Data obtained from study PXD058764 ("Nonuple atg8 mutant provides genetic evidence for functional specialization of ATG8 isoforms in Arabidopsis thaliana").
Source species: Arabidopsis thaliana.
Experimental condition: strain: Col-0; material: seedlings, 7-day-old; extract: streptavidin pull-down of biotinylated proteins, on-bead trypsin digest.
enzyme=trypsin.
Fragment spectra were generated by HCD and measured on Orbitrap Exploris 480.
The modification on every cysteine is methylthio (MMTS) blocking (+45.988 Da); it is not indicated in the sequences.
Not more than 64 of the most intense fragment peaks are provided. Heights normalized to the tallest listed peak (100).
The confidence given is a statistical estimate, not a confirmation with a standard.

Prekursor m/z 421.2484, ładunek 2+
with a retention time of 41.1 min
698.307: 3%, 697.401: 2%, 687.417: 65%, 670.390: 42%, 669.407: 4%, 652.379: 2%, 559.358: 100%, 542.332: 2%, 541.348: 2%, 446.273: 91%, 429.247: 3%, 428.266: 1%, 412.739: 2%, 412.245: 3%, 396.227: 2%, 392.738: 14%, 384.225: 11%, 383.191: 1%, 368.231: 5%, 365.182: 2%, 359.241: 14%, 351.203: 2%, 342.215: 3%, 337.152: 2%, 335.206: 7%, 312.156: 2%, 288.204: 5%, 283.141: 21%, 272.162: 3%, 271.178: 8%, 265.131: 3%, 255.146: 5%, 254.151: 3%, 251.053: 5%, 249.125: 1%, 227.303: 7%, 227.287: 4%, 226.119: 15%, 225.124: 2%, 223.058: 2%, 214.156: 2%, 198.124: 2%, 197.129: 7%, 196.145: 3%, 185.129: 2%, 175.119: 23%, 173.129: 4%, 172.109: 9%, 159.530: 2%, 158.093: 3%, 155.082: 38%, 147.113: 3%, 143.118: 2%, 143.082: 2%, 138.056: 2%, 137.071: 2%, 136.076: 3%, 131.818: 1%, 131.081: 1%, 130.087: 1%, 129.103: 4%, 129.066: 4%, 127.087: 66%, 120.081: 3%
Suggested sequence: GPQISAIR (0.99)
Mods: none
Molecular formula: C36H64N12O11
Theoretical neutral mass: 840.4818 Da
Share of listed intensity explained: 86%
Cleavages seen: 7 of 7
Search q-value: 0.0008
Peak labels:
698.307: 3% [unknown], 697.401: 2% [unknown], 687.417: 65% [y_6], 670.390: 42% [y_6-NH3], 669.407: 4% [y_6-H2O], 652.379: 2% [unknown], 559.358: 100% [y_5], 542.332: 2% [y_5-NH3], 541.348: 2% [y_5-H2O], 446.273: 91% [y_4], 429.247: 3% [y_4-NH3], 428.266: 1% [y_4-H2O], 412.739: 2% [precursor-NH3^2], 412.245: 3% [precursor-H2O^2], 396.227: 2% [b_4], 392.738: 14% [y_7^2], 384.225: 11% [y_7-NH3^2], 383.191: 1% [unknown], 368.231: 5% [a_4], 365.182: 2% [unknown], 359.241: 14% [y_3], 351.203: 2% [unknown], 342.215: 3% [y_3-NH3], 337.152: 2% [unknown], 335.206: 7% [y_6-H2O^2], 312.156: 2% [unknown], 288.204: 5% [y_2], 283.141: 21% [b_3], 272.162: 3% [internal ISA], 271.178: 8% [y_2-NH3], 265.131: 3% [b_3-H2O], 255.146: 5% [a_3], 254.151: 3% [internal ISA-H2O], 251.053: 5% [unknown], 249.125: 1% [unknown], 227.303: 7% [unknown], 227.287: 4% [unknown], 226.119: 15% [internal PQ], 225.124: 2% [unknown], 223.058: 2% [unknown], 214.156: 2% [unknown], 198.124: 2% [internal PQ-CO], 197.129: 7% [unknown], 196.145: 3% [unknown], 185.129: 2% [internal AI], 175.119: 23% [y_1], 173.129: 4% [unknown], 172.109: 9% [unknown], 159.530: 2% [unknown], 158.093: 3% [y_1-NH3], 155.082: 38% [b_2], 147.113: 3% [unknown], 143.118: 2% [unknown], 143.082: 2% [unknown], 138.056: 2% [unknown], 137.071: 2% [b_2-H2O], 136.076: 3% [unknown], 131.818: 1% [unknown], 131.081: 1% [unknown], 130.087: 1% [unknown], 129.103: 4% [unknown], 129.066: 4% [unknown], 127.087: 66% [a_2], 120.081: 3% [unknown]